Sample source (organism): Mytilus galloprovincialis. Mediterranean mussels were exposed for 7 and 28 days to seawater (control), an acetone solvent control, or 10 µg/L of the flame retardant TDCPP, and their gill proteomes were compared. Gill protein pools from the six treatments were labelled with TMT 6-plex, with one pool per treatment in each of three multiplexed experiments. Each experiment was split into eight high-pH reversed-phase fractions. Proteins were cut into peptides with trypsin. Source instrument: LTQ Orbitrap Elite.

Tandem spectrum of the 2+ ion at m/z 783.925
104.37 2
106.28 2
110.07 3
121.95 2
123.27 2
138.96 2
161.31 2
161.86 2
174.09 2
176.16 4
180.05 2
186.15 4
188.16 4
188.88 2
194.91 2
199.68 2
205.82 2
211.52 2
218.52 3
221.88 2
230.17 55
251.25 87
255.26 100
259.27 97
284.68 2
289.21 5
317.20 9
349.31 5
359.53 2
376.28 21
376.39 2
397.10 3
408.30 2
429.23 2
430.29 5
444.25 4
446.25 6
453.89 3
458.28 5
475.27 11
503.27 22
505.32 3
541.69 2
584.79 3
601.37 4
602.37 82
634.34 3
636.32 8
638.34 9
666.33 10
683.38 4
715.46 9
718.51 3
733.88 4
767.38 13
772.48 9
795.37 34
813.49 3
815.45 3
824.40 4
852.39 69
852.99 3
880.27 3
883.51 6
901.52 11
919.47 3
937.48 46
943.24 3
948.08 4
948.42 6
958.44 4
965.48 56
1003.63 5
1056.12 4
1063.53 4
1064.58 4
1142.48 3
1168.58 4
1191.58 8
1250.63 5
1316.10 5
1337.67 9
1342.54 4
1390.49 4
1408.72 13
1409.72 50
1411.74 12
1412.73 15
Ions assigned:
ion	m/z
y1	376.28
y2	505.32
y3	602.37
y4	715.46
y5	772.48
y6	901.52
y7	1064.58
b1	317.20
b3	503.27
b4	666.33
b5	795.37
b6	852.39
b7	965.48
b9	1191.58
y6-H2O	883.51
a1	289.21
a3	475.27
a4	638.34
a5	767.38
a6	824.40
a7	937.48
intact tag	230.17
Best candidate: [TMT6plex]-SGEYEGLPEK[TMT6plex]
Certainty: 99%
PTMs: a TMT 6/10/11-plex tag on the N-terminus and a TMT 6/10/11-plex tag on K10
Elemental formula: C64[13C]8H113N13[15N]2O23
Calculated monoisotopic mass: 1565.8343 Da
Matched intensity: 46%
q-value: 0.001
From protein: Formimidoyltransferase-cyclodeaminase (MGAL_10B006279, A0A8B6BG81)
Organism: Mytilus galloprovincialis
Precursor neutral mass: 1565.835 Da